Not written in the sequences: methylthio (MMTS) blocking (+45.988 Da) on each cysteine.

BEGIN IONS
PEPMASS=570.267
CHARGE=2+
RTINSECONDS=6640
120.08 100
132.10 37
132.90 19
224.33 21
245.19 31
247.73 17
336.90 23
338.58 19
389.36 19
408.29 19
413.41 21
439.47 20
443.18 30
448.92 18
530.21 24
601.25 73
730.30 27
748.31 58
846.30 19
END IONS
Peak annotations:
F immonium: 120.08
y1: 132.10
y2: 245.19
int PTED: 443.18
b5: 530.21
b6: 601.25
b7-H2O: 730.30
b7: 748.31
Assignment: SPTEDAFM[Oxidation]IL (99%)
Bond coverage: 5 of 9 | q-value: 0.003 | Measured neutral mass: 1138.519 Da | Order taken from the database: S1-D5

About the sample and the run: Origin (species): Marchantia polymorpha. enzyme=trypsin. The instrument in this experiment was Orbitrap Exploris 480; ions were fragmented by HCD.